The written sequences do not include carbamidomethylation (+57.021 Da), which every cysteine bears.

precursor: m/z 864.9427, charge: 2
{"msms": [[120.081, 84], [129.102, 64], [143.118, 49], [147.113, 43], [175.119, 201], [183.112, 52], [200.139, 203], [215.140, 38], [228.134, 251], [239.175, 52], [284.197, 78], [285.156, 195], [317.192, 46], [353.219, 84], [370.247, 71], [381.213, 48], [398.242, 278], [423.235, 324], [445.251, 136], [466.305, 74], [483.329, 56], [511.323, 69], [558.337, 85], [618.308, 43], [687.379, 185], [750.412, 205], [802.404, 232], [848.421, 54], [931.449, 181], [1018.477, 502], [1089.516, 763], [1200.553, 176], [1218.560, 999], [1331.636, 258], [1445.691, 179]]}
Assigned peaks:
- 175.12: y1+
- 317.19: y3+
- 445.25: y4+
- 558.34: y5+
- 687.38: y6+
- 802.40: y7+
- 931.45: y8+
- 1018.48: y9+
- 1089.52: y10+
- 1218.56: y11+
- 1331.64: y12+
- 1445.69: y13+
- 284.20: b3+
- 398.24: b4+
- 511.32: b5+
- 1200.55: y11-H2O+
- 381.21: b4-NH3+
- 143.12: a2+
- 370.25: a4+
- 483.33: a5+
- 200.14: internal-IN-CO
- 228.13: internal-IN
- 285.16: internal-GIN
Possible peptides:
#1 LGINIEASEDEIQAAR (confidence 99%)
Matched intensity: 82%
Cleavages seen: 12 of 15
From protein: Protein CHAPERONE-LIKE PROTEIN OF POR1, chloroplastic (LOC101249520, A0A3Q7EZ51)
Residues: 87-102
Observed mass: 1727.871 Da
Residues whose order the peaks leave open: L1-I3

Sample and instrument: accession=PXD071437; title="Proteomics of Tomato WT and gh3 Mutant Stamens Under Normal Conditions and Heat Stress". The sample under study is from Solanum lycopersicum. The sample: strain: Micro-Tom; material: stamens from 10 mm floral buds. Digestion protease: trypsin. Instrument: Q Exactive.